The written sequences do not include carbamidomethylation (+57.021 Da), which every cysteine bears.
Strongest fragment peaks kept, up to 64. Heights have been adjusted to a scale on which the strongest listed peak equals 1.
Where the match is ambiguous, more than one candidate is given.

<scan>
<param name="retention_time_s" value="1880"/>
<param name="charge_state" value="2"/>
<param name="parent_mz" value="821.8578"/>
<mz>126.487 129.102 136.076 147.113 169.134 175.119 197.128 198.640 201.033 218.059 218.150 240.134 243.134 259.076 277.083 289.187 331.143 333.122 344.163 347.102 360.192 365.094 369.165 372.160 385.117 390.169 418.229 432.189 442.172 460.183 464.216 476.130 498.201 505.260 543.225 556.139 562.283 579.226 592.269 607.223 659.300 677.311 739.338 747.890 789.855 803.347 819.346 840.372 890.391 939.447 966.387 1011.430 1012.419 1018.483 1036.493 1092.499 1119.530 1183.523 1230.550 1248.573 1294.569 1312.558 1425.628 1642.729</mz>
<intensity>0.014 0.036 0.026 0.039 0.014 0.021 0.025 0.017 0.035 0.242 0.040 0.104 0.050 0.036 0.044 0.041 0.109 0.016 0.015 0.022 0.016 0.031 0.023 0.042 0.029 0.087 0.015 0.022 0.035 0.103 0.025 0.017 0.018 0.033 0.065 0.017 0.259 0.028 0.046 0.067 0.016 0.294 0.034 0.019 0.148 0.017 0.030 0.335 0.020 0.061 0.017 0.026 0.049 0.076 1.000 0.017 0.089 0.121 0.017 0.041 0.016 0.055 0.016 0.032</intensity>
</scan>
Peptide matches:
* GCLEM(+15.99)PVYN(+0.98)GSEAAK (99%)
Mods: oxidation on M5 and deamidation on N9
Theoretical neutral mass: 1641.7015 Da
Precursor neutral mass: 1641.701 Da
Residues the ladder does not order: G1-C2
Fragment ions: 147.113 y(1), 218.150 y(2), 289.187 y(3), 418.229 y(4), 505.260 y(5), 562.283 y(6), 677.311 y(7), 840.372 y(8), 939.447 y(9), 1036.493 y(10), 1183.523 y(11), 592.269 y(11)(2+), 1312.558 y(12), 218.059 b(2), 331.143 b(3), 460.183 b(4), 607.223 b(5), 803.347 b(7), 129.102 y(1)-H2O, 659.300 y(7)-H2O, 1018.483 y(10)-H2O, 1119.530 y(11)-CH4SO, 1248.573 y(12)-CH4SO, 1294.569 y(12)-H2O, 442.172 b(4)-H2O, 543.225 b(5)-CH4SO, 432.189 a(4), 579.226 a(5), 789.855 p-CH4SO(2+), 169.134 internal PV-CO, 197.128 internal PV, 243.134 internal LE, 259.076 internal EM(+15.99)-H2O, 277.083 internal EM(+15.99), 344.163 internal M(+15.99)PV, 360.192 internal PVY, 372.160 internal LEM(+15.99)-H2O, 390.169 internal LEM(+15.99), 136.076 imm Y

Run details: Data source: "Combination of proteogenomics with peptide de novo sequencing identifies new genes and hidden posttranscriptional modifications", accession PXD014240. Organism of origin: Sordaria macrospora. Experimental condition: strain: R19027 (wild type); genotype: wild type; genome: PRJNA391581; material: mycelium; time: 7 days; medium: BMM liquid medium; method: trypsin digestion, pH 8. The enzyme used for digestion was trypsin.